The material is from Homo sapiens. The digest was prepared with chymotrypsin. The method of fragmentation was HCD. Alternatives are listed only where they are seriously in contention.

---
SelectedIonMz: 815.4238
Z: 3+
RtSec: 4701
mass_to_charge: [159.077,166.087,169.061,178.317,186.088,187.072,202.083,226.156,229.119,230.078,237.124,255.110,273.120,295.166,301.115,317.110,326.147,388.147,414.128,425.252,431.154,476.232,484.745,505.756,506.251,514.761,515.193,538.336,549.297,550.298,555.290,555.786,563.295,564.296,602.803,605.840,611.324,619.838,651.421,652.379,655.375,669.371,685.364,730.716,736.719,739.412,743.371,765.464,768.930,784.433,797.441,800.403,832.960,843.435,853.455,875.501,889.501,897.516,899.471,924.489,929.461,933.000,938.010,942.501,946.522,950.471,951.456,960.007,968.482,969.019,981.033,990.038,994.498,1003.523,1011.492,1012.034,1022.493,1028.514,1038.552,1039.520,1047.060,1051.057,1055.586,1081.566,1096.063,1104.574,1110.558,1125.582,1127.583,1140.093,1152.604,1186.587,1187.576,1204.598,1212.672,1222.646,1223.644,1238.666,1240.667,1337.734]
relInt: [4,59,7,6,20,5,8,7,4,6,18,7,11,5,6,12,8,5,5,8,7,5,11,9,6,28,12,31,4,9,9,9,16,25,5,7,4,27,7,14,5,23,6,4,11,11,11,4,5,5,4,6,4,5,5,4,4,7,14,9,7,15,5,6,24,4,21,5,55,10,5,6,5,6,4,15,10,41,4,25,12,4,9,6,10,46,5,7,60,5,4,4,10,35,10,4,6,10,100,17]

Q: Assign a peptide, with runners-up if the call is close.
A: ANSAGATRAVEVLPKAGALNSNDAF (high)

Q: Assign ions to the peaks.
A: y1 at 166.087, y2 at 237.124, y12 at 1204.598, y12²⁺ at 602.803, y21²⁺ at 1051.057, b2 at 186.088, b3 at 273.120, b9 at 800.403, b10 at 899.471, b11 at 1028.514, b11²⁺ at 514.761, b12 at 1127.583, b12²⁺ at 564.296, b13 at 1240.667, b16²⁺ at 768.930, b17²⁺ at 797.441, b18²⁺ at 832.960, b19²⁺ at 889.501, b20²⁺ at 946.522, b21²⁺ at 990.038, b22²⁺ at 1047.060, b23²⁺ at 1104.574, b24²⁺ at 1140.093, y12-H2O at 1186.587, y12-NH3 at 1187.576, b2-NH3 at 169.061, b3-H2O at 255.110, b4-H2O at 326.147, b11-NH3 at 1011.492, b11-H2O²⁺ at 505.756, b11-NH3²⁺ at 506.251, b12-NH3 at 1110.558, b12-H2O²⁺ at 555.290, b12-NH3²⁺ at 555.786, b13-H2O at 1222.646, b13-NH3 at 1223.644, b20-NH3²⁺ at 938.010, b21-H2O²⁺ at 981.033, b22-NH3²⁺ at 1038.552, b23-NH3²⁺ at 1096.063, a13 at 1212.672, int. SA at 159.077, int. DA at 187.072, int. NS at 202.083, int. PK at 226.156, int. VE at 229.119, int. ND at 230.078, int. NDA at 301.115, int. SND at 317.110, int. SNDA at 388.147, int. PKAGA at 425.252, int. NSND at 431.154, int. PKAGAL at 538.336

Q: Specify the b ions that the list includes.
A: b2, b3, b9, b10, b11, b12, b13, b16, b17, b18, b19, b20, b21, b22, b23 and b24.